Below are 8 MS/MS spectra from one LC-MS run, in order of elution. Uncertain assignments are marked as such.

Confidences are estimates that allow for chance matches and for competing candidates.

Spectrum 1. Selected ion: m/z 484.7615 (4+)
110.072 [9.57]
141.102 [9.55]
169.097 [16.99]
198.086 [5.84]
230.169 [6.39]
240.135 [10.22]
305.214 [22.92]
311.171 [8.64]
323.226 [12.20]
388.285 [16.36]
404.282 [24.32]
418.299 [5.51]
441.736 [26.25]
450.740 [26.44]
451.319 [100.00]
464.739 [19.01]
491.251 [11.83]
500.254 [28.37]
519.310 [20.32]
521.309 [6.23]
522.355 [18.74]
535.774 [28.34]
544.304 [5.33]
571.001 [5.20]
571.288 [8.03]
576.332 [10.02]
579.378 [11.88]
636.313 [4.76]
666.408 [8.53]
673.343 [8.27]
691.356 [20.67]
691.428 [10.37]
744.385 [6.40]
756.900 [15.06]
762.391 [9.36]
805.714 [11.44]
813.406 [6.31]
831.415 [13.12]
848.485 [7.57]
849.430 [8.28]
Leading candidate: [TMTpro]-VN[Ammonia-loss]GDASPAAAESGAK[TMTpro]
Chance of being right: 70%
Next best: something else, 30%
Peaks accounted for:
110.072 [9.57] = ?
141.102 [9.55] = ?
169.097 [16.99] = ?
198.086 [5.84] = ?
230.169 [6.39] = ?
240.135 [10.22] = int PAA
305.214 [22.92] = cleaved tag
311.171 [8.64] = int PAAA
323.226 [12.20] = ?
388.285 [16.36] = ?
404.282 [24.32] = b(1)+
418.299 [5.51] = ?
441.736 [26.25] = ?
450.740 [26.44] = ?
451.319 [100.00] = y(1)+
464.739 [19.01] = ?
491.251 [11.83] = ?
500.254 [28.37] = ?
519.310 [20.32] = ?
521.309 [6.23] = ?
522.355 [18.74] = y(2)+
535.774 [28.34] = ?
544.304 [5.33] = y(9)-H2O++
571.001 [5.20] = ?
571.288 [8.03] = ?
576.332 [10.02] = ?
579.378 [11.88] = y(3)+
636.313 [4.76] = ?
666.408 [8.53] = y(4)+
673.343 [8.27] = b(4)+
691.356 [20.67] = ?
691.428 [10.37] = ?
744.385 [6.40] = b(5)+
756.900 [15.06] = ?
762.391 [9.36] = ?
805.714 [11.44] = ?
813.406 [6.31] = b(6)-H2O+
831.415 [13.12] = b(6)+
848.485 [7.57] = y(6)-H2O+
849.430 [8.28] = ?

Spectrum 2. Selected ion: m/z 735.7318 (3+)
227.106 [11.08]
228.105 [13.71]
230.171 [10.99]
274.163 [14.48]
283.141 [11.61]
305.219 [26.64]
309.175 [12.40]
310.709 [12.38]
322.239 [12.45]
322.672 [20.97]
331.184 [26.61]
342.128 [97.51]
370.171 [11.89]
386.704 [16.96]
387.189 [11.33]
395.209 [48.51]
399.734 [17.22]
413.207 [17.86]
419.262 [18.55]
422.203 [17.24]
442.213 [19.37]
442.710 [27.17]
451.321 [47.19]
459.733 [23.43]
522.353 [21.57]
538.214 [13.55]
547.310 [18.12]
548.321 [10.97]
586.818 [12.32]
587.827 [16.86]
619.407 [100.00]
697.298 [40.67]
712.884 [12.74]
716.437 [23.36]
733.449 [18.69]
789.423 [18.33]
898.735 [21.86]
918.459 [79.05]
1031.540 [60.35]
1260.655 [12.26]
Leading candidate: [TMTpro]-NQNQELPEDVNPAK[TMTpro] via the M+1 peak
Chance of being right: 99%
Modifications: a TMTpro tag on the N-terminus and a TMTpro tag on K14
Calculated monoisotopic mass: 2203.1730 Da
Peaks accounted for:
227.106 [11.08] = ?
228.105 [13.71] = ?
230.171 [10.99] = ?
274.163 [14.48] = ?
283.141 [11.61] = int NPA
305.219 [26.64] = ?
309.175 [12.40] = ?
310.709 [12.38] = ?
322.239 [12.45] = ?
322.672 [20.97] = ?
331.184 [26.61] = ?
342.128 [97.51] = int PED
370.171 [11.89] = ?
386.704 [16.96] = ?
387.189 [11.33] = ?
395.209 [48.51] = ?
399.734 [17.22] = ?
413.207 [17.86] = ?
419.262 [18.55] = b(1)+
422.203 [17.24] = ?
442.213 [19.37] = ?
442.710 [27.17] = ?
451.321 [47.19] = y(1)+
459.733 [23.43] = ?
522.353 [21.57] = y(2)+
538.214 [13.55] = ?
547.310 [18.12] = b(2)+
548.321 [10.97] = ?
586.818 [12.32] = ?
587.827 [16.86] = ?
619.407 [100.00] = y(3)+
697.298 [40.67] = ?
712.884 [12.74] = ?
716.437 [23.36] = y(4)-NH3+
733.449 [18.69] = y(4)+
789.423 [18.33] = b(4)+
898.735 [21.86] = ?
918.459 [79.05] = b(5)+
1031.540 [60.35] = b(6)+
1260.655 [12.26] = ?

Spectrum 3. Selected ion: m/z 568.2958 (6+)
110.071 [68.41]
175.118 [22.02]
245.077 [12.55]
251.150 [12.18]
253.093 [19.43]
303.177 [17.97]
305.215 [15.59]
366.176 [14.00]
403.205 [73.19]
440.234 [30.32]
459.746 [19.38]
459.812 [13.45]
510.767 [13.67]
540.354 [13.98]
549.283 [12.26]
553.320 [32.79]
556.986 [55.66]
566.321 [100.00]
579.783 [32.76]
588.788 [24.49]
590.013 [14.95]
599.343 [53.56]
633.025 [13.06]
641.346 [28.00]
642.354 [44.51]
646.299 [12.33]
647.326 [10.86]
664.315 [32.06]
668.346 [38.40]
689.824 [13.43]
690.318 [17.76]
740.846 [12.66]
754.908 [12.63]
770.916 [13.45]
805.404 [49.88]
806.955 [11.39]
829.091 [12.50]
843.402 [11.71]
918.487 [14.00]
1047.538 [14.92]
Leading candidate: [TMTpro]-EDDSIRPFK[TMTpro]VETSDEEIHDLHQR via the M+1 peak
Chance of being right: 99%
Modifications: a TMTpro tag on the N-terminus and a TMTpro tag on K9
Calculated monoisotopic mass: 3402.7301 Da
Peaks accounted for:
110.071 [68.41] = imm. H
175.118 [22.02] = y(1)+
245.077 [12.55] = int DE
251.150 [12.18] = int IH
253.093 [19.43] = int HD
303.177 [17.97] = y(2)+
305.215 [15.59] = cleaved tag
366.176 [14.00] = int IHD
403.205 [73.19] = y(6)++
440.234 [30.32] = y(3)+
459.746 [19.38] = y(7)++
459.812 [13.45] = ?
510.767 [13.67] = b(6)++
540.354 [13.98] = ?
549.283 [12.26] = b(2)+
553.320 [32.79] = y(4)+
556.986 [55.66] = ?
566.321 [100.00] = b(9)+++
579.783 [32.76] = y(9)-H2O++
588.788 [24.49] = y(9)++
590.013 [14.95] = ?
599.343 [53.56] = b(10)+++
633.025 [13.06] = ?
641.346 [28.00] = ?
642.354 [44.51] = b(11)+++
646.299 [12.33] = y(10)++
647.326 [10.86] = ?
664.315 [32.06] = b(3)+
668.346 [38.40] = y(5)+
689.824 [13.43] = y(11)++
690.318 [17.76] = ?
740.846 [12.66] = ?
754.908 [12.63] = ?
770.916 [13.45] = ?
805.404 [49.88] = y(6)+
806.955 [11.39] = ?
829.091 [12.50] = ?
843.402 [11.71] = ?
918.487 [14.00] = y(7)+
1047.538 [14.92] = y(8)+

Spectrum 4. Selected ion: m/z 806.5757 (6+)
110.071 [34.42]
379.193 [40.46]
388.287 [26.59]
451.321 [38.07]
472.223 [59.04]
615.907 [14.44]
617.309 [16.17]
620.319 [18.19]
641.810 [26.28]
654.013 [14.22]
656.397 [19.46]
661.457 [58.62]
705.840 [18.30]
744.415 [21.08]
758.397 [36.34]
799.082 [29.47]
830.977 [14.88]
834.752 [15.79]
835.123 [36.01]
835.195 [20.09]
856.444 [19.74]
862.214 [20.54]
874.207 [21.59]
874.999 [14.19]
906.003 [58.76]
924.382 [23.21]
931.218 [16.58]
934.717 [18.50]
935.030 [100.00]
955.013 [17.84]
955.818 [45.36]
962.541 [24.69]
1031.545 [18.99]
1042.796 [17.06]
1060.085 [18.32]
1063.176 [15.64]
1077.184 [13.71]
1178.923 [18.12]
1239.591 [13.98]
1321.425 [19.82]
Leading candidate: [TMTpro]-EDAHADPEIQPMK[TMTpro]EDDGTFGEYSDAEDHK[TMTpro]PLK[TMTpro] via the M+3 peak
Chance of being right: 90%
Modifications: a TMTpro tag on the N-terminus, a TMTpro tag on K13, a TMTpro tag on K29 and a TMTpro tag on K32
Calculated monoisotopic mass: 4830.4077 Da
Peaks accounted for:
110.071 [34.42] = imm. H
379.193 [40.46] = b(4)++
388.287 [26.59] = ?
451.321 [38.07] = y(1)+
472.223 [59.04] = b(6)++
615.907 [14.44] = y(5)++
617.309 [16.17] = ?
620.319 [18.19] = b(3)+
641.810 [26.28] = b(9)++
654.013 [14.22] = ?
656.397 [19.46] = ?
661.457 [58.62] = y(3)+
705.840 [18.30] = b(10)++
744.415 [21.08] = ?
758.397 [36.34] = ?
799.082 [29.47] = ?
830.977 [14.88] = y(9)++
834.752 [15.79] = ?
835.123 [36.01] = ?
835.195 [20.09] = ?
856.444 [19.74] = ?
862.214 [20.54] = ?
874.207 [21.59] = ?
874.999 [14.19] = ?
906.003 [58.76] = ?
924.382 [23.21] = ?
931.218 [16.58] = ?
934.717 [18.50] = ?
935.030 [100.00] = ?
955.013 [17.84] = ?
955.818 [45.36] = ?
962.541 [24.69] = ?
1031.545 [18.99] = ?
1042.796 [17.06] = ?
1060.085 [18.32] = ?
1063.176 [15.64] = ?
1077.184 [13.71] = ?
1178.923 [18.12] = ?
1239.591 [13.98] = ?
1321.425 [19.82] = ?

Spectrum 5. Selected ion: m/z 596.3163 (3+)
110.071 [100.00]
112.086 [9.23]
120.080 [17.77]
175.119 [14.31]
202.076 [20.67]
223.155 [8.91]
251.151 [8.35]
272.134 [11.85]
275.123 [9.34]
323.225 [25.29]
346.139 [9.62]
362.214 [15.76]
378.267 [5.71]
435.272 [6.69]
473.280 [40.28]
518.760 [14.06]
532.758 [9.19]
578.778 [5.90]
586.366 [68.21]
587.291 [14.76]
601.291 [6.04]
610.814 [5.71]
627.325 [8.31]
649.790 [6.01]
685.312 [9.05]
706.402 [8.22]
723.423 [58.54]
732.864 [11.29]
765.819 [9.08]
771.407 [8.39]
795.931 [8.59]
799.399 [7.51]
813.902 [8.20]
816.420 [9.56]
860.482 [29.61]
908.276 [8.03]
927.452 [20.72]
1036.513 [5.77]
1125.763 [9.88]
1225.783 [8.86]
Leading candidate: [TMTpro]-FDTMQHHLALNR
Chance of being right: 99%
Modifications: a TMTpro tag on the N-terminus
Calculated monoisotopic mass: 1785.9269 Da
Peaks accounted for:
110.071 [100.00] = imm. H
112.086 [9.23] = imm. R-NH3
120.080 [17.77] = imm. F
175.119 [14.31] = y(1)+
202.076 [20.67] = ?
223.155 [8.91] = int HL-CO
251.151 [8.35] = int HL
272.134 [11.85] = y(2)-NH3+
275.123 [9.34] = int HH
323.225 [25.29] = ?
346.139 [9.62] = ?
362.214 [15.76] = y(6)++
378.267 [5.71] = ?
435.272 [6.69] = int HLAL
473.280 [40.28] = y(4)+
518.760 [14.06] = ?
532.758 [9.19] = b(6)++
578.778 [5.90] = ?
586.366 [68.21] = y(5)+
587.291 [14.76] = ?
601.291 [6.04] = b(7)++
610.814 [5.71] = y(10)++
627.325 [8.31] = ?
649.790 [6.01] = ?
685.312 [9.05] = ?
706.402 [8.22] = y(6)-NH3+
723.423 [58.54] = y(6)+
732.864 [11.29] = ?
765.819 [9.08] = ?
771.407 [8.39] = ?
795.931 [8.59] = ?
799.399 [7.51] = b(4)+
813.902 [8.20] = ?
816.420 [9.56] = ?
860.482 [29.61] = y(7)+
908.276 [8.03] = ?
927.452 [20.72] = b(5)+
1036.513 [5.77] = ?
1125.763 [9.88] = ?
1225.783 [8.86] = ?

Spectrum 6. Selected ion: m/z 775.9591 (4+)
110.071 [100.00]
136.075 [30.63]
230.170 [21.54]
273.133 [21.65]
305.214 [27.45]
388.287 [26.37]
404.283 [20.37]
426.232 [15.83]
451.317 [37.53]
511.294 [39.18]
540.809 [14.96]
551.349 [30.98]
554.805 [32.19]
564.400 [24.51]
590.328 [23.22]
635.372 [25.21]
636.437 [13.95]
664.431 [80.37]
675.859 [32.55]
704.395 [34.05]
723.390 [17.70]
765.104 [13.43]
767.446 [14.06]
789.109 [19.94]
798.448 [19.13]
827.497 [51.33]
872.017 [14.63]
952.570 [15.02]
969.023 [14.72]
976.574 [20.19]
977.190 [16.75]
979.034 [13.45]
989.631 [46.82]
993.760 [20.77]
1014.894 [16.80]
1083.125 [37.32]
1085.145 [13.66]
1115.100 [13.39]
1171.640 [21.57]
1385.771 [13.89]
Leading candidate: [TMTpro]-VFIYHGSANGINTK[TMTpro]PTQVLK[TMTpro] via the M+1 peak
Chance of being right: 99%
Modifications: a TMTpro tag on the N-terminus, a TMTpro tag on K14 and a TMTpro tag on K20
Calculated monoisotopic mass: 3098.8062 Da
Peaks accounted for:
110.071 [100.00] = imm. H
136.075 [30.63] = imm. Y
230.170 [21.54] = ?
273.133 [21.65] = ?
305.214 [27.45] = cleaved tag
388.287 [26.37] = ?
404.283 [20.37] = b(1)+
426.232 [15.83] = int PTQV
451.317 [37.53] = y(1)+
511.294 [39.18] = b(6)++
540.809 [14.96] = ?
551.349 [30.98] = b(2)+
554.805 [32.19] = b(7)++
564.400 [24.51] = y(2)+
590.328 [23.22] = b(8)++
635.372 [25.21] = ?
636.437 [13.95] = a(3)+
664.431 [80.37] = b(3)+
675.859 [32.55] = b(10)++
704.395 [34.05] = b(14)+++
723.390 [17.70] = b(11)-H2O++
765.104 [13.43] = ?
767.446 [14.06] = ?
789.109 [19.94] = ?
798.448 [19.13] = ?
827.497 [51.33] = b(4)+
872.017 [14.63] = ?
952.570 [15.02] = y(12)-NH3++
969.023 [14.72] = ?
976.574 [20.19] = ?
977.190 [16.75] = ?
979.034 [13.45] = ?
989.631 [46.82] = y(6)+
993.760 [20.77] = ?
1014.894 [16.80] = ?
1083.125 [37.32] = ?
1085.145 [13.66] = ?
1115.100 [13.39] = ?
1171.640 [21.57] = ?
1385.771 [13.89] = ?

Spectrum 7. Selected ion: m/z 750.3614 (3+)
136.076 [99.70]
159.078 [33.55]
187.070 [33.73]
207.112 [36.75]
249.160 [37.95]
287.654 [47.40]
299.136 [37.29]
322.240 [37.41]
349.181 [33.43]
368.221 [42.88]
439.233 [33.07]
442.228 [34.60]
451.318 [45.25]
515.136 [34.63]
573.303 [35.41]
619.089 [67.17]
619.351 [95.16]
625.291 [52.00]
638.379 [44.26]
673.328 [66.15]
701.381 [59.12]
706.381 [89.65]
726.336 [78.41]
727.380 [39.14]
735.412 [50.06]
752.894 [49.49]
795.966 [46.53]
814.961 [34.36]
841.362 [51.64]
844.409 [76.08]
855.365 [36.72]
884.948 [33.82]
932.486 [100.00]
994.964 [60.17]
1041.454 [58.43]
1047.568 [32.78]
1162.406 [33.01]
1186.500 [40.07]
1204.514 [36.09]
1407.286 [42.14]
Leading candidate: [TMTpro]-QWSPEIYAEDTGEYTR
Chance of being right: 99%
Modifications: a TMTpro tag on the N-terminus
Calculated monoisotopic mass: 2248.0609 Da
Peaks accounted for:
136.076 [99.70] = imm. Y
159.078 [33.55] = ?
187.070 [33.73] = ?
207.112 [36.75] = ?
249.160 [37.95] = ?
287.654 [47.40] = ?
299.136 [37.29] = ?
322.240 [37.41] = ?
349.181 [33.43] = ?
368.221 [42.88] = ?
439.233 [33.07] = y(3)+
442.228 [34.60] = ?
451.318 [45.25] = ?
515.136 [34.63] = ?
573.303 [35.41] = ?
619.089 [67.17] = ?
619.351 [95.16] = b(2)+
625.291 [52.00] = y(5)+
638.379 [44.26] = ?
673.328 [66.15] = ?
701.381 [59.12] = ?
706.381 [89.65] = b(3)+
726.336 [78.41] = y(6)+
727.380 [39.14] = ?
735.412 [50.06] = ?
752.894 [49.49] = ?
795.966 [46.53] = ?
814.961 [34.36] = ?
841.362 [51.64] = y(7)+
844.409 [76.08] = ?
855.365 [36.72] = ?
884.948 [33.82] = ?
932.486 [100.00] = b(5)+
994.964 [60.17] = ?
1041.454 [58.43] = y(9)+
1047.568 [32.78] = ?
1162.406 [33.01] = ?
1186.500 [40.07] = y(10)-H2O+
1204.514 [36.09] = y(10)+
1407.286 [42.14] = ?

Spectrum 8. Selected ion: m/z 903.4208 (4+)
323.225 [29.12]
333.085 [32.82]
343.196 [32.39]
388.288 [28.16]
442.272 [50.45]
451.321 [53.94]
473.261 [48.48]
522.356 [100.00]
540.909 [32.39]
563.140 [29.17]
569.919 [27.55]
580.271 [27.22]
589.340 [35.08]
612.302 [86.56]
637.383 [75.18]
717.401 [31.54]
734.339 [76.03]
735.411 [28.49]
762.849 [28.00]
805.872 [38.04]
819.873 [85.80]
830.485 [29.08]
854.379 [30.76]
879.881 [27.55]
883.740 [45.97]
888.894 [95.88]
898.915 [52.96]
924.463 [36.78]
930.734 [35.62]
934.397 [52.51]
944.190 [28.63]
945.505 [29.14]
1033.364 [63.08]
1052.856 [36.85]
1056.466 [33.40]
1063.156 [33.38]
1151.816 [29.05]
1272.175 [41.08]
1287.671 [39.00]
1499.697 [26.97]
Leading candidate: [TMTpro]-HFQIDYDEDGNC[Carbamidomethyl]SLIISDVC[Carbamidomethyl]GDDDAK[TMTpro] via the M+1 peak
Chance of being right: 99%
Modifications: a TMTpro tag on the N-terminus, carbamidomethylation on C12, carbamidomethylation on C20 and a TMTpro tag on K26
Calculated monoisotopic mass: 3608.6532 Da
Peaks accounted for:
323.225 [29.12] = ?
333.085 [32.82] = int C[Carbamidomethyl]GD
343.196 [32.39] = ?
388.288 [28.16] = ?
442.272 [50.45] = b(1)+
451.321 [53.94] = y(1)+
473.261 [48.48] = b(5)++
522.356 [100.00] = y(2)+
540.909 [32.39] = ?
563.140 [29.17] = ?
569.919 [27.55] = ?
580.271 [27.22] = ?
589.340 [35.08] = b(2)+
612.302 [86.56] = b(7)++
637.383 [75.18] = y(3)+
717.401 [31.54] = b(3)+
734.339 [76.03] = b(9)++
735.411 [28.49] = ?
762.849 [28.00] = b(10)++
805.872 [38.04] = ?
819.873 [85.80] = b(11)++
830.485 [29.08] = b(4)+
854.379 [30.76] = ?
879.881 [27.55] = ?
883.740 [45.97] = ?
888.894 [95.88] = ?
898.915 [52.96] = precursor-NH3++++
924.463 [36.78] = y(6)+
930.734 [35.62] = ?
934.397 [52.51] = b(13)-H2O++
944.190 [28.63] = ?
945.505 [29.14] = b(5)+
1033.364 [63.08] = ?
1052.856 [36.85] = ?
1056.466 [33.40] = ?
1063.156 [33.38] = ?
1151.816 [29.05] = ?
1272.175 [41.08] = ?
1287.671 [39.00] = ?
1499.697 [26.97] = ?

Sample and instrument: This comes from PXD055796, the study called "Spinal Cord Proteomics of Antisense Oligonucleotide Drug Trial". organism=Homo sapiens. Conditions of this sample: run type: fraction series; material: spinal cord tissue; extract: high-pH reversed-phase peptide fraction; fraction: 49. Digestion was done with trypsin. Instrument and fragmentation method: Orbitrap Astral, HCD.